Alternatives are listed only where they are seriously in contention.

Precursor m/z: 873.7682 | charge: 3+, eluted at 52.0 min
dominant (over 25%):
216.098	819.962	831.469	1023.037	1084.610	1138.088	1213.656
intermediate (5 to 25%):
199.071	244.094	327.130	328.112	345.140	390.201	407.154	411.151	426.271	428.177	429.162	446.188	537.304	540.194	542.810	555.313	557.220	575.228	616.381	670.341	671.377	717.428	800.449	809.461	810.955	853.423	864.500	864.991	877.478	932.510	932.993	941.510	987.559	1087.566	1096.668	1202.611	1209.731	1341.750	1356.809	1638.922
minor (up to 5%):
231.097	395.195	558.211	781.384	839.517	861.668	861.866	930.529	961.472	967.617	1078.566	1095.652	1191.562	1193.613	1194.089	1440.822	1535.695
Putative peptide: TNETEYQDPTVKEPGVNTTLQVR
Match probability: 0.99
Elemental formula: C111H179N31O42 | Theoretical neutral mass: 2618.2824 Da | Intensity explained: 80% | Cleavages seen: 16 of 22 | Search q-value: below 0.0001 | Taxon: Mus musculus | Precursor neutral mass: 2618.283 Da | Stretches of unproven order: T1-N2, P9-T10, T19-R23
Ion assignments: 1084.610 is y10, 819.962 is y15++, 216.098 is b2, 1023.037 is y18++, 1213.656 is y11, 831.469 is y7, 1138.088 is y20++, 542.810 is y10++, 345.140 is b3, 1341.750 is y12, 1202.611 is y21++, 1087.566 is y19++, 877.478 is y16++, 555.313 is int(PTVKE), 671.377 is y12++, 941.510 is y17++, 717.428 is y6, 557.220 is b5-H2O, 987.559 is y9, 328.112 is b3-NH3, 932.993 is y17-NH3++, 244.094 is int(NE), 1638.922 is y15, 810.955 is y15-H2O++, 407.154 is int(YQD), 575.228 is b5, 426.271 is int(PTVK), 199.071 is b2-NH3, 446.188 is b4, 616.381 is y5, 428.177 is b4-H2O, 429.162 is b4-NH3, 932.510 is y17-H2O++, 327.130 is b3-H2O, 231.097 is int(ET), 1194.089 is y21-NH3++, 930.529 is y8, 1535.695 is b13, 1078.566 is y19-H2O++, 1193.613 is y21-H2O++, 558.211 is b5-NH3, 1440.822 is y13

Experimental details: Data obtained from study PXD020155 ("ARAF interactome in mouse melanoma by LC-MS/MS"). The sample was sourced from Mus musculus. Experimental condition: strain: NRAS-mutated mouse melanoma cells; material: cultured melanoma cells; medium: HAM F-12 with 10% fetal bovine serum; extract: anti-ARAF immunoprecipitation, on-bead tryptic digest. Proteins were subjected to digestion with trypsin. Instrument and fragmentation method: Q Exactive HF-X, HCD.